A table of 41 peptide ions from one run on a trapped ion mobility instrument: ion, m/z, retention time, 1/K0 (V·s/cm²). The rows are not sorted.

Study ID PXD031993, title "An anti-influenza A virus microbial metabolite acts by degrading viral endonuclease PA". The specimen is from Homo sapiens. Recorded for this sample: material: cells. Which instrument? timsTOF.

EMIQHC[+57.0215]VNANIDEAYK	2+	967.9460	30.1	1.143
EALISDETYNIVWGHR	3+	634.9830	61.8	0.905
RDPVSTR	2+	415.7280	6.6	0.774
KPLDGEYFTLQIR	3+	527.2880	54.2	0.848
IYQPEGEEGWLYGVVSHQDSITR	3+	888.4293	66.3	1.088
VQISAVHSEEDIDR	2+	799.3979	22.2	1.047
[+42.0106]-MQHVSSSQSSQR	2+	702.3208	9.4	0.988
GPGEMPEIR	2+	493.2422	25.6	0.839
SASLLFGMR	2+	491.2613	53.4	0.835
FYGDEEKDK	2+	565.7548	8.0	0.914
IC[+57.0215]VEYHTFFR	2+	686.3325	46.0	1.004
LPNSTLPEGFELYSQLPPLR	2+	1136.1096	81.0	1.262
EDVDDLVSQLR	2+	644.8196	57.1	0.948
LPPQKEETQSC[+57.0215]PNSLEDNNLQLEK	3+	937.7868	32.2	0.999
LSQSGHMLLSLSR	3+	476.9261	37.9	0.765
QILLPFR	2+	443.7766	58.0	0.813
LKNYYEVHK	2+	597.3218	8.9	0.939
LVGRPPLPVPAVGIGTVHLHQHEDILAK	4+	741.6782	53.3	1.049
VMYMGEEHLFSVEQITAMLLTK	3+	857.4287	88.3	0.962
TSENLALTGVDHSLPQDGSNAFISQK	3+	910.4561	52.0	1.007
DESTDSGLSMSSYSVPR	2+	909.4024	42.2	1.100
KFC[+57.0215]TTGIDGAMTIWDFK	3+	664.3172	70.1	0.945
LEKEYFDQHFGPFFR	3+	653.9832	56.3	0.897
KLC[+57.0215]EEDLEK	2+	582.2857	10.8	0.917
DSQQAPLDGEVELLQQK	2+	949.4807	55.3	1.149
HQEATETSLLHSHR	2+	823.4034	8.5	1.149
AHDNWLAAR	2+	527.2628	19.5	0.866
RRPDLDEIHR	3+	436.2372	9.2	0.767
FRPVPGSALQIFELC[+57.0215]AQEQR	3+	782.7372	70.3	0.926
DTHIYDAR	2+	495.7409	10.3	0.851
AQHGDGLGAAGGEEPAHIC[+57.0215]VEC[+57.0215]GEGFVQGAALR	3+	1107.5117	48.6	1.095
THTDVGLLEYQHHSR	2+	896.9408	16.5	1.179
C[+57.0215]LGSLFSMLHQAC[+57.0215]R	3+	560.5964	65.2	0.901
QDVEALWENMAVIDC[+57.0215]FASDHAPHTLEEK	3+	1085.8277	80.6	1.119
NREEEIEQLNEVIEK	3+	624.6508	42.8	0.887
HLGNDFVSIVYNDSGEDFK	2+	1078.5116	62.1	1.226
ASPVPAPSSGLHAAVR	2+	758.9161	25.4	1.064
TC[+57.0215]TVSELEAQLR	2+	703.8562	46.2	0.992
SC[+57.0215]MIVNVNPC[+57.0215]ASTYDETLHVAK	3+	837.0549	51.0	1.012
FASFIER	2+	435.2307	35.8	0.785
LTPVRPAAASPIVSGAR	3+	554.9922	30.3	0.825